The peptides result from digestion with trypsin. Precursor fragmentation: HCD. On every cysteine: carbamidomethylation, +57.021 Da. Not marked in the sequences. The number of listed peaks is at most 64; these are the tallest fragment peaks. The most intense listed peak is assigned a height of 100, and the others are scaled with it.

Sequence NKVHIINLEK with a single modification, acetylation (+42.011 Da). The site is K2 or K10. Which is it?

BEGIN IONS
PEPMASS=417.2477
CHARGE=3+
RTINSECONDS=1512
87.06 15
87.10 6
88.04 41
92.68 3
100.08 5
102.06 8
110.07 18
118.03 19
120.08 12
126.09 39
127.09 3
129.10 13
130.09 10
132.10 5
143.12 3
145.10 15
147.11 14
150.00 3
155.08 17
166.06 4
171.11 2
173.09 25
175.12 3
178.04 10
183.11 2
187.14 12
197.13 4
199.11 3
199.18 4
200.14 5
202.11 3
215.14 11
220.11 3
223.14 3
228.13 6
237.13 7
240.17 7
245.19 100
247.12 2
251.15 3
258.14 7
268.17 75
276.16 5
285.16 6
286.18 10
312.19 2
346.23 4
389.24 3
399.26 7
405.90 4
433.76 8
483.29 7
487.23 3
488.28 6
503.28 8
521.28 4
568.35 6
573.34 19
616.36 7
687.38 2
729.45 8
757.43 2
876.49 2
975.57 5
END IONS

NK(+42.01)VHIINLEK, modified at K2. The ions y1 at 147.11, y7 2+ at 433.76 and y4 at 503.28 fit K2 and not K10.

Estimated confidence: fairly high
Fragment assignments: 126.09: Imm-K(ac)-NH3; 110.07: Imm-H; 87.06: a1; 147.11: y1; 129.10: y1-H2O; 130.09: y1-NH3; 433.76: y7 2+; 503.28: y4; 729.45: y6; 102.06: Imm-E; 616.36: y5; 258.14: y2-H2O; 483.29: y8 2+; 285.16: b2; 568.35: y9 2+; 276.16: y2; 521.28: b4; 143.12: Imm-K(ac); 389.24: y3